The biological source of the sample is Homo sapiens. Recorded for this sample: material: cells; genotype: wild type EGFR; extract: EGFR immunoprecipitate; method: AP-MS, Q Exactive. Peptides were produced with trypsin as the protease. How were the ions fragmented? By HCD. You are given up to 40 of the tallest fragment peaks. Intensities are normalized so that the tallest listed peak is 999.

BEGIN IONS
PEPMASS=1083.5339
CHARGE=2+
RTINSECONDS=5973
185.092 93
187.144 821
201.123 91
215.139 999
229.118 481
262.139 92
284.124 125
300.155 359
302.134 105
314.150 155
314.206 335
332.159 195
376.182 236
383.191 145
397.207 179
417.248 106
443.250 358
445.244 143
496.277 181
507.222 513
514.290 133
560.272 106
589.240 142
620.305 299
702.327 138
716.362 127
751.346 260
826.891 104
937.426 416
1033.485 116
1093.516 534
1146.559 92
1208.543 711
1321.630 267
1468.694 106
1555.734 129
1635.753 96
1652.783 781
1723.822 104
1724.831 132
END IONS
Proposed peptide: TIVEAPSFLN[Deamidated]GVWMIMNDK
Est. probability: 99%
Error: -0.2 ppm
Bonds covered: 15 of 18
Taxon: Homo sapiens
Measured neutral mass: 2165.053 Da
What each peak is:
185.092	PS internal
187.144	a2
201.123	VE-CO internal
215.139	b2
229.118	VE internal
262.139	y2
300.155	VEA internal
314.150	PSF-H2O internal
314.206	b3
332.159	PSF internal
376.182	y3
397.207	VEAP internal
443.250	b4
445.244	PSFL internal
496.277	b5-H2O
507.222	y4
514.290	b5
560.272	PSFLN[Deamidated] internal
620.305	y5
751.346	y6
826.891	y14^2
937.426	y7
1093.516	y9
1208.543	y10
1321.630	y11
1468.694	y12
1555.734	y13
1635.753	y14-NH3
1652.783	y14
1723.822	y15
1724.831	y15+i